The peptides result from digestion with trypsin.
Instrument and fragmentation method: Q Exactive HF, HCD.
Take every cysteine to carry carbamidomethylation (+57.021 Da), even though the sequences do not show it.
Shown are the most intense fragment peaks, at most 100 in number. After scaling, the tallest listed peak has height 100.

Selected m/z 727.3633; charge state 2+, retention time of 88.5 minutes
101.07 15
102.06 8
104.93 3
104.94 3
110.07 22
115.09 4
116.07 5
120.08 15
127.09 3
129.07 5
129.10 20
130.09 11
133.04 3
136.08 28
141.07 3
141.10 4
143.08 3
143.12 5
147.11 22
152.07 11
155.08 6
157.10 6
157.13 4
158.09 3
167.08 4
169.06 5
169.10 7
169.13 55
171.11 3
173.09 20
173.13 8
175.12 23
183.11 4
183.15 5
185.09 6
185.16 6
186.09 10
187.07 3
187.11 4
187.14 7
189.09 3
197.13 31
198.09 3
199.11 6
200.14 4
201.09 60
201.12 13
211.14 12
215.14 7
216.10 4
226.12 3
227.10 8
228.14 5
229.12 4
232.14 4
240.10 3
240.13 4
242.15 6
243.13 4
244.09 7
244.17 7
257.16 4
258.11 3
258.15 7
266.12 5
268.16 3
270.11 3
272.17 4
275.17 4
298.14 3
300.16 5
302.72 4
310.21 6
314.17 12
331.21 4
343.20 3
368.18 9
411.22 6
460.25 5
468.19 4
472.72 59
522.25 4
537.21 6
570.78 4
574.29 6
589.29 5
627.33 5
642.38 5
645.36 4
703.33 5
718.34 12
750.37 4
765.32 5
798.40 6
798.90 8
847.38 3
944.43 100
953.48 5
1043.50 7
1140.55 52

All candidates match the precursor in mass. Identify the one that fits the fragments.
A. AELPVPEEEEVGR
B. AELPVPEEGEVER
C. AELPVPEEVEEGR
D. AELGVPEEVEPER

A
Count the b and y ions that match: 17 for A, 14 for B, 15 for C and 6 for D.

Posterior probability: 99%
Peak annotations: 175.12 y1 +R, 232.14 y2 +G, 331.21 y3 +V, 460.25 y4 +E, 589.29 y5 +E, 718.34 y6 +E, 847.38 y7 +E, 944.43 y8 +P, 472.72 y8^2, 1043.50 y9 +V, 522.25 y9^2, 1140.55 y10 +P, 570.78 y10^2, 627.33 y11^2 +L, 201.09 b2 +AE, 314.17 b3 +L, 411.22 b4 +P, 158.09 y1-NH3, 173.09 a2, 310.21 int. LPV, 102.06 Imm-E